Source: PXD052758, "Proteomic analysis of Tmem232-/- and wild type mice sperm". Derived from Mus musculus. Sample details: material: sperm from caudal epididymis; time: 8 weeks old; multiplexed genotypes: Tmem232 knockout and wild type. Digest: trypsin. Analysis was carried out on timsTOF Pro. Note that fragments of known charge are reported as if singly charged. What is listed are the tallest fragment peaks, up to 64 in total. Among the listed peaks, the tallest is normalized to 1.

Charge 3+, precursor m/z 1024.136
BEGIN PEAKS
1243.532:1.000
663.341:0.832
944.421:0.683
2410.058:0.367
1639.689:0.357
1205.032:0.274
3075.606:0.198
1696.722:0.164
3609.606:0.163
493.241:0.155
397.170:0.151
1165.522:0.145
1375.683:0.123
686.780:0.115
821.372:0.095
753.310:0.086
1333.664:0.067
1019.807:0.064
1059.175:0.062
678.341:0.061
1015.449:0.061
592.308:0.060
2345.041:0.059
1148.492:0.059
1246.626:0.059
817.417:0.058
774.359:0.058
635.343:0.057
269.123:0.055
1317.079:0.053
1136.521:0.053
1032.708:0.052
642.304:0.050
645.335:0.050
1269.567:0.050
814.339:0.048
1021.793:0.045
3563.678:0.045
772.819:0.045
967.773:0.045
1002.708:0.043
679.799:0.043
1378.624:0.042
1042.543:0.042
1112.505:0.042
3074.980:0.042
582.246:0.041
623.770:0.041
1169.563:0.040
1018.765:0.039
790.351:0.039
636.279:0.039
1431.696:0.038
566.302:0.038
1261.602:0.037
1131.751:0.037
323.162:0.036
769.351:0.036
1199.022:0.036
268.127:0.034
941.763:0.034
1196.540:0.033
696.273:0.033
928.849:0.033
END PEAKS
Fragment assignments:
ion	m/z
y8	774.359
y10 +P(+15.99)G	944.421
y13 +P(+15.99)GE	1243.532
y14++ +E	686.780
y17 +P(+15.99)PG	1639.689
y18 +G	1696.722
y28++	1317.079
b7	592.308
b8 +A	663.341
b10 +PG	817.417
b12 +PQ	1042.543
b14 +GF	1246.626
b16 +QG	1431.696
y6-CH4SO	566.302
y9-NH3	814.339
b8-H2O	645.335
internal P(+15.99)GP	268.127
internal P(+15.99)PGE	397.170
internal P(+15.99)GPPGA	493.241
Top hit: GLP(+15.99)GPPGAPGPQGFQGP(+15.99)PGEP(+15.99)GEP(+15.99)GGSGPM(+15.99)GPR
Match probability: 0.20
Other contenders: GLP(+15.99)GPPGAPGPQGFQGPP(+15.99)GEP(+15.99)GEPGGSGP(+15.99)M(+15.99)GPR (0.15)
These differ only in where the modification sits.